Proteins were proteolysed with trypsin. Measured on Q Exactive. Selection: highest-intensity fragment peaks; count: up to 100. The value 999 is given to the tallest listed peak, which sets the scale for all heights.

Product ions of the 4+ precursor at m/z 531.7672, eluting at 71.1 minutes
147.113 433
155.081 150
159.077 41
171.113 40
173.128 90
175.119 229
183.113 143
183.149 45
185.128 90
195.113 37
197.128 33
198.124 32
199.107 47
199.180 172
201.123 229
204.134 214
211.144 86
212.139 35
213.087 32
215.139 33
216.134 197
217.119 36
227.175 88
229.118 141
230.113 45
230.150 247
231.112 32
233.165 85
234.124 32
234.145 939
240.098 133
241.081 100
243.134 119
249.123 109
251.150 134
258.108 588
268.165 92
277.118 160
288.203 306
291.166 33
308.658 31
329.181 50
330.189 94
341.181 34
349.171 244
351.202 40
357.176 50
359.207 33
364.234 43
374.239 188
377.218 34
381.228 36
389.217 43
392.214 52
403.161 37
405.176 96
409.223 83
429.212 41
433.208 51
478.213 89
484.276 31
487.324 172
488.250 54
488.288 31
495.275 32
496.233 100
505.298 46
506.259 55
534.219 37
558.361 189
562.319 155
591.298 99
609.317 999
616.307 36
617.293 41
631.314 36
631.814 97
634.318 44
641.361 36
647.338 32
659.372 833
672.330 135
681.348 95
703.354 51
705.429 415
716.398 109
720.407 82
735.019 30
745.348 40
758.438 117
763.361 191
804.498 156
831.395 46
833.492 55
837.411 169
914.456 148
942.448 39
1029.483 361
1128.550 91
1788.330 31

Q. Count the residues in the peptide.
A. Number of residues: 18.

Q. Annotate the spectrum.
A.
* 147.113 = y1
* 212.139 = b2-H2O
* 216.134 = y2-H2O
* 217.119 = y2-NH3
* 230.150 = b2
* 234.145 = y2
* 308.658 = b5-H2O^2+
* 349.171 = y3
* 359.207 = b3-H2O
* 377.218 = b3
* 405.176 = internal FEQ
* 478.213 = y4
* 488.250 = b4-H2O
* 506.259 = b4
* 534.219 = internal FEQE
* 591.298 = y5
* 616.307 = b5-H2O
* 617.293 = b5-NH3
* 631.814 = y11^2+
* 634.318 = b5
* 681.348 = y12^2+
* 745.348 = b6-H2O
* 763.361 = b6

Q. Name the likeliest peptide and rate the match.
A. {"TKFEQEVSGRLEELEDSK": "almost certain, 99%"}
Likely co-fragmented peptide: GAEVFALGIGK, 2+, precursor 531.30. Ions: y2 204.134, b3 258.108, b4 357.176, y4 374.239, y5 487.324, y6 558.361, y7 705.429, y8 804.498